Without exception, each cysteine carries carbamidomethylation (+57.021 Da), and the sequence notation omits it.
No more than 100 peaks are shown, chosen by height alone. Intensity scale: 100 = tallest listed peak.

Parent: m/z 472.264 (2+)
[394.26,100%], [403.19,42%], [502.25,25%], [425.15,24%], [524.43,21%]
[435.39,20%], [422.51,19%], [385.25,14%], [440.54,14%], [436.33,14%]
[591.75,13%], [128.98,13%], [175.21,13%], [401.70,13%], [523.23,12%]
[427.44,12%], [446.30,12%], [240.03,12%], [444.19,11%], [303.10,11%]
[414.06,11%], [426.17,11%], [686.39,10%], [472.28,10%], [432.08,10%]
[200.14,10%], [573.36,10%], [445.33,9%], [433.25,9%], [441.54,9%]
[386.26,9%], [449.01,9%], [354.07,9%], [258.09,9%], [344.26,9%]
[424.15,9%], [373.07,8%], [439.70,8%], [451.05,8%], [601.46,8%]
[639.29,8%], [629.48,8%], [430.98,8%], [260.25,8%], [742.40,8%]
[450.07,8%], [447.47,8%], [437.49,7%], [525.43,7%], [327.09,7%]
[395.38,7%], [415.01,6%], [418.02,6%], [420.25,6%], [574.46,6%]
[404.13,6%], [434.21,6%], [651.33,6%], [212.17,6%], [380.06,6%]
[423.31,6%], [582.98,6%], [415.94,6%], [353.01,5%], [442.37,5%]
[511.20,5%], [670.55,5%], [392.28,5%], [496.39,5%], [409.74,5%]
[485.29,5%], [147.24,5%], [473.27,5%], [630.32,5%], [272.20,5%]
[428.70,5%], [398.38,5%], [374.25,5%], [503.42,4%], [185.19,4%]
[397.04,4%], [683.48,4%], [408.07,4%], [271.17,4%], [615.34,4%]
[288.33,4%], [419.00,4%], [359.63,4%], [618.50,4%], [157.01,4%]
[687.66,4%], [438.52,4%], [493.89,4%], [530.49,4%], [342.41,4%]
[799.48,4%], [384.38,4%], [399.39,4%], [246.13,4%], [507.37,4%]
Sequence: QELAVQQK 0.99
Modified residues: none
Calculated monoisotopic mass: 942.5134 Da
Explained intensity: 22%
From protein: Nuclear distribution protein nudE homolog 1 (NDE1, Q9NXR1)
Residues: 178-185
Organism: Homo sapiens
Measured neutral mass: 942.513 Da
Order taken from the database: Q1-E2, Q6-K8
Matched peaks:
* 403.19 = y_3
* 502.25 = y_4
* 425.15 = b_4-17
* 385.25 = y_3-18
* 128.98 = y_1-18
* 523.23 = b_5-18
* 240.03 = b_2-18
* 686.39 = y_6
* 573.36 = y_5
* 354.07 = b_3-17
* 258.09 = b_2
* 424.15 = b_4-18
* 404.13 = y_3 M+1
* 651.33 = b_6-18
* 503.42 = y_4 M+1

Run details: Biological source: Homo sapiens. Sample details: strain: 38HK (HPV38 E6/E7-transformed keratinocytes); material: nuclear protein extract; extract: tandem affinity purification (IgG then calmodulin). Protein digestion was performed with trypsin. MS2 spectra: CID, acquired on LTQ Orbitrap Elite. Low-resolution MS/MS; allow 0.5 m/z on fragment masses.